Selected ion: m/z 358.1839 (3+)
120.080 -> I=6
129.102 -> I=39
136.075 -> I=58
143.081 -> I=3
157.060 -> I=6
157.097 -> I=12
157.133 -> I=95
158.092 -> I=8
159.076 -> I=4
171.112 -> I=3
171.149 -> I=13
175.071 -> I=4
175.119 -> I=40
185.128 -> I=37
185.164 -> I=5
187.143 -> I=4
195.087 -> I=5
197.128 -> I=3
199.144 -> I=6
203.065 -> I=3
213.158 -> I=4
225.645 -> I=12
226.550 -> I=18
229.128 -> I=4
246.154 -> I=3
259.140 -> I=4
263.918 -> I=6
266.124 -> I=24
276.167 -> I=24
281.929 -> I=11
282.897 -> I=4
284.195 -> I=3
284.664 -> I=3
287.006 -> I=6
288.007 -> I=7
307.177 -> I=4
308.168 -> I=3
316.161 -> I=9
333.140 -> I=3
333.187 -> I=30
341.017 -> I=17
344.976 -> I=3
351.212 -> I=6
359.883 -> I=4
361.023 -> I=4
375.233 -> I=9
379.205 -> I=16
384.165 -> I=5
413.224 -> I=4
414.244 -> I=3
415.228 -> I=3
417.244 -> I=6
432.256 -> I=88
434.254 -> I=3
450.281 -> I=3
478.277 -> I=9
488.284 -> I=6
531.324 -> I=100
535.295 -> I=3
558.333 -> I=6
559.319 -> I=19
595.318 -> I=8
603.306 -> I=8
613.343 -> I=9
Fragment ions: 175.119 (y1 +R), 413.224 (y3 +TH), 613.343 (y5 +SL), 307.177 (y5++), 203.065 (b2 +SD), 158.092 (y1-NH3), 175.071 (a2)
Peptide candidates: {"SDSGLSLTHR": "moderate, 75%"}

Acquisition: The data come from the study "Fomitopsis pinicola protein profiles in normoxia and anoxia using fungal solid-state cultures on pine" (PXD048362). The sample comes from Fomitopsis pinicola. Protease used: trypsin. Mass spectrometer: Orbitrap Exploris 480.